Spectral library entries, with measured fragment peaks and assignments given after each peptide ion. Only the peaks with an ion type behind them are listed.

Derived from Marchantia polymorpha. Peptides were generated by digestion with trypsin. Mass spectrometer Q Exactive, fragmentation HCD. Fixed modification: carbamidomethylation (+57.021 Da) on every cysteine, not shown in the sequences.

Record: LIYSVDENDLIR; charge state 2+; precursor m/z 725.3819
pk 136.0762 533 [immonium Y]
pk 175.1194 177 [y1]
pk 187.1090 65 [internal SV]
pk 199.1811 1000 [a2]
pk 223.1084 98 [internal YS-CO]
pk 227.1759 529 [b2]
pk 249.1610 44 [internal IY-CO]
pk 251.1034 157 [internal YS]
pk 277.1554 43 [internal IY]
pk 288.2043 35 [y2]
pk 390.2422 72 [b3]
pk 401.2869 127 [y3]
pk 459.2639 69 [b4-H2O]
pk 465.2009 53 [internal YSVD]
pk 630.3577 118 [y5]
pk 759.3991 223 [y6]
pk 874.4307 477 [y7]
pk 973.4968 245 [y8]
pk 1060.5306 498 [y9]
pk 1206.5564 45 [y10-NH3]
pk 1223.5941 651 [y10]
Confidence: confident

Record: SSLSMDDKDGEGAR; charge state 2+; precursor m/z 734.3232
pk 102.0556 266 [immonium E]
pk 147.0767 177 [a2]
pk 173.1293 160 [internal SL-CO]
pk 175.0721 413 [b2]
pk 175.1205 325 [y1]
pk 201.1248 307 [internal SL]
pk 270.1465 550 [b3-H2O]
pk 288.1565 282 [b3]
pk 303.1786 499 [y3]
pk 357.1766 244 [b4-H2O]
pk 375.1898 304 [b4]
pk 489.2401 772 [y5]
pk 547.2371 247 [y10++]
pk 590.7499 1000 [y11++]
pk 604.2708 251 [y6]
pk 647.2878 781 [y12++]
pk 681.8063 129 [y13-H2O++]
pk 725.3318 561 [parent-H2O++]
pk 732.3580 363 [y7]
pk 847.3889 337 [y8]
pk 962.4247 568 [y9]
pk 979.4003 206 [b9]
pk 1093.4485 357 [y10]
pk 1180.4847 608 [y11]
Confidence: confident

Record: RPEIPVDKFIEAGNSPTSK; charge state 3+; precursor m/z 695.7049
pk 120.0813 464 [immonium F]
pk 129.1026 1000 [y1-H2O]
pk 130.0868 60 [y1-NH3]
pk 147.1131 99 [y1]
pk 215.1395 94 [internal EI-CO]
pk 216.1358 58 [y2-H2O]
pk 233.1652 272 [internal FI-CO]
pk 234.1459 254 [y2]
pk 243.1340 94 [internal EI]
pk 244.1298 273 [internal DK]
pk 254.1617 133 [b2]
pk 261.1609 103 [internal FI]
pk 297.1740 73 [b5++]
pk 312.1564 85 [internal PVD]
pk 314.1706 71 [internal IEA]
pk 383.2050 197 [b3]
pk 391.1996 74 [internal DKF]
pk 414.2343 82 [y4-H2O]
pk 432.2464 435 [y4]
pk 440.2526 73 [internal PVDK]
pk 496.2893 774 [b4]
pk 519.2799 134 [y5]
pk 532.7996 695 [b9-H2O++]
pk 541.8047 826 [b9++]
pk 587.3221 62 [internal PVDKF]
pk 598.3475 317 [b10++]
pk 633.3224 119 [y6]
pk 639.8346 104 [y12++]
pk 662.8719 107 [b11++]
pk 663.3705 111 [b11++ isotope]
pk 664.4169 114 [a6]
pk 689.7040 130 [parent-H2O+++]
pk 690.0353 280 [parent-NH3+++]
pk 690.3481 648 [y7]
pk 692.4127 553 [b6]
pk 698.3862 69 [b12++]
pk 698.8888 75 [b12++ isotope]
pk 700.4019 58 [internal PVDKFI]
pk 761.3803 708 [y8]
pk 807.4377 769 [b7]
pk 827.4337 71 [b15++]
pk 872.4086 170 [y9-H2O]
pk 890.4230 920 [y9]
pk 935.5322 322 [b8]
pk 1003.5095 613 [y10]
pk 1150.5798 279 [y11]
Confidence: confident

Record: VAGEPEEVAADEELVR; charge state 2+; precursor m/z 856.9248
pk 143.1170 273 [a2]
pk 171.1135 609 [b2]
pk 175.1196 392 [y1]
pk 228.1344 658 [b3]
pk 356.1454 409 [internal EPE]
pk 357.1787 534 [b4]
pk 678.8379 865 [y12++]
pk 831.4168 599 [y7]
pk 902.4532 1000 [y8]
pk 1001.5174 647 [y9]
pk 1130.5532 403 [y10]
Confidence: confident

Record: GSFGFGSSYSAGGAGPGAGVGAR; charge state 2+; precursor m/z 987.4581
pk 120.0815 576 [immonium F]
pk 175.1193 305 [y1]
pk 274.1198 281 [b3-H2O]
pk 303.1780 464 [y3]
pk 349.1513 403 [b4]
pk 459.2707 519 [y5]
pk 741.3970 764 [y9]
pk 812.4349 370 [y10]
pk 869.4531 483 [y11]
pk 926.4722 976 [y12]
pk 997.5152 816 [y13]
pk 1084.5396 1000 [y14]
pk 1247.5916 435 [y15]
Confidence: confident

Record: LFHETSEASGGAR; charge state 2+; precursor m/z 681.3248
pk 110.0718 603 [immonium H]
pk 120.0816 108 [immonium F]
pk 175.1201 153 [y1]
pk 233.1660 160 [a2]
pk 239.1151 83 [internal HE-CO]
pk 249.1003 86 [internal HE-H2O]
pk 267.1095 349 [internal HE]
pk 285.1353 95 [internal FH]
pk 380.2090 111 [b3-H2O]
pk 398.2198 418 [b3]
pk 414.1793 80 [internal FHE]
pk 518.2739 132 [y6]
pk 527.2600 162 [b4]
pk 542.2471 141 [y11-H2O++]
pk 542.7496 150 [y11-H2O++ isotope]
pk 551.2515 1000 [y11++]
pk 624.7836 181 [y12++]
pk 647.3069 90 [y7]
pk 672.3257 178 [parent-H2O++]
pk 734.3442 240 [y8]
pk 835.3928 694 [y9]
pk 946.4267 82 [y10-H2O]
pk 964.4394 638 [y10]
pk 1101.4869 206 [y11]
Confidence: confident